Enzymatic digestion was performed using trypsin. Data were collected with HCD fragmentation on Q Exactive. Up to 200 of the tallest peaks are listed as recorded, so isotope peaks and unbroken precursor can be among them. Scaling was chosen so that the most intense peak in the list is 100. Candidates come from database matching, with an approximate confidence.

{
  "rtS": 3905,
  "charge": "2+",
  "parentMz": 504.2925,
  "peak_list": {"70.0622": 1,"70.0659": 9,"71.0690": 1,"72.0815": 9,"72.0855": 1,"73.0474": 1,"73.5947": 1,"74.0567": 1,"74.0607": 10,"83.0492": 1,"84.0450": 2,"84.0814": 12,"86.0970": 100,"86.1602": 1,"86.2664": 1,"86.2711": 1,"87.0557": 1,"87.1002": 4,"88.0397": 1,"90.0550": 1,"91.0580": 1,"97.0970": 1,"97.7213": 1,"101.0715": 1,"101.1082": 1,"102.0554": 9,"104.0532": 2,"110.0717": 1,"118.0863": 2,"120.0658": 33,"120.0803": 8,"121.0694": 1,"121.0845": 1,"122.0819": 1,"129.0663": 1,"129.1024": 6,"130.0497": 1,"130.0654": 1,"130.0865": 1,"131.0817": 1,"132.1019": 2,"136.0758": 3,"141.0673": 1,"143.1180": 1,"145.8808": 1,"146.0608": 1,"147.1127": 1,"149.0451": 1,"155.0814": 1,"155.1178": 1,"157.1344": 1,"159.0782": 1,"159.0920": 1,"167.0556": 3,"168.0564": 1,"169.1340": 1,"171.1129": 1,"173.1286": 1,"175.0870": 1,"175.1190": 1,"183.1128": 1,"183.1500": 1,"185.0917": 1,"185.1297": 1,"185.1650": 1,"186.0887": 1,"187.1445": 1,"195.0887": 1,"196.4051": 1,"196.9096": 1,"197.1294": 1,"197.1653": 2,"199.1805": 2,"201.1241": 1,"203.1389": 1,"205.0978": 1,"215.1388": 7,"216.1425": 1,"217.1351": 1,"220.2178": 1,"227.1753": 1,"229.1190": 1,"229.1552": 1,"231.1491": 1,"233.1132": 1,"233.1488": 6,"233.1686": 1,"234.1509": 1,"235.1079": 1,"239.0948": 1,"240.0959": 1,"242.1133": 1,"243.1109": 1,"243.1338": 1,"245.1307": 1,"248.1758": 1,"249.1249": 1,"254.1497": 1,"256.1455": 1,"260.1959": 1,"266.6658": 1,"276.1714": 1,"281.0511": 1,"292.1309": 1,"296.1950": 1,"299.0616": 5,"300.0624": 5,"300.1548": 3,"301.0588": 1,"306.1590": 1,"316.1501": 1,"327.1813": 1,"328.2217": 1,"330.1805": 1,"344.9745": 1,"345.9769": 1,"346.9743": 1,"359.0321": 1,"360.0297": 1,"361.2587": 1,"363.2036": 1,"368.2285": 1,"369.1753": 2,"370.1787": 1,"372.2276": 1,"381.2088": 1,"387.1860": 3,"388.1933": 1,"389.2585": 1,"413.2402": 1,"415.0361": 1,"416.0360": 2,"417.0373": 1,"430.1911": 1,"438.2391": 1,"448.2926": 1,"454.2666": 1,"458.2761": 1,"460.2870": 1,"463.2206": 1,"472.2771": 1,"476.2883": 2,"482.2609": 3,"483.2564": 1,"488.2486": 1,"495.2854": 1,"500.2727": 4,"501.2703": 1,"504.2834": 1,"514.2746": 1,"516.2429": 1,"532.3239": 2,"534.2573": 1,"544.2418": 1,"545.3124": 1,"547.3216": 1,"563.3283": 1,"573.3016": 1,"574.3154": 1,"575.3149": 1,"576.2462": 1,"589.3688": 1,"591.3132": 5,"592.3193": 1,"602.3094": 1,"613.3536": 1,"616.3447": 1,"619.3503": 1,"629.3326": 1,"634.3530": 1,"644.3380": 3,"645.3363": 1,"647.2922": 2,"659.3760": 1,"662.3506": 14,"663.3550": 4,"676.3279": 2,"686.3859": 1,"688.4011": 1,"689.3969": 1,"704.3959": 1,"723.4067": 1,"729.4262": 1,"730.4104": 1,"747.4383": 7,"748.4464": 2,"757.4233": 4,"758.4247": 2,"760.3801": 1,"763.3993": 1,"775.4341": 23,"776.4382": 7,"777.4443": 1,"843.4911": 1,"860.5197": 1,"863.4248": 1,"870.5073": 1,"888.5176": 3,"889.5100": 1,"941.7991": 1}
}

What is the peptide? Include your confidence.
KFSLDALIT, probability 0.99

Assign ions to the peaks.
86.0970 = immonium L/I, 120.0658 = y1, 775.4341 = b7, 662.3506 = b6, 84.0814 = immonium K-NH3, 74.0607 = immonium T, 102.0554 = y1-H2O, 120.0803 = immonium F, 776.4382 = b7+i, 747.4383 = a7, 215.1388 = y2-H2O, 233.1488 = y2, 591.3132 = b5, 663.3550 = b6+i, 757.4233 = b7-H2O, 387.1860 = internal SLDA, 300.1548 = internal LDA, 888.5176 = b8, 644.3380 = b6-H2O, 199.1805 = internal LI-CO, 748.4464 = a7+i, 476.2883 = b4, 758.4247 = b7-H2O+i, 634.3530 = a6, 573.3016 = b5-H2O, 248.1758 = a2, 227.1753 = internal LI, 413.2402 = internal LDAL, 201.1241 = internal SL, 173.1286 = internal SL-CO, 276.1714 = b2, 645.3363 = b6-H2O+i, 157.1344 = internal AL-CO, 235.1079 = internal FS, 316.1501 = internal SLD, 860.5197 = a8, 121.0694 = y1+i, 592.3193 = b5+i, 88.0397 = immonium D, 495.2854 = p-H2O(2+), 463.2206 = internal FSLD, 185.1297 = internal AL, 229.1190 = internal LD, 777.4443 = b7+2i, 216.1425 = y2-H2O+i, 363.2036 = b3, 121.0845 = immonium F+i, 458.2761 = b4-H2O, 328.2217 = y3-H2O, 448.2926 = a4, 870.5073 = b8-H2O, 101.1082 = a1, 183.1128 = internal SL-H2O, 234.1509 = y2+i, 388.1933 = internal SLDA+i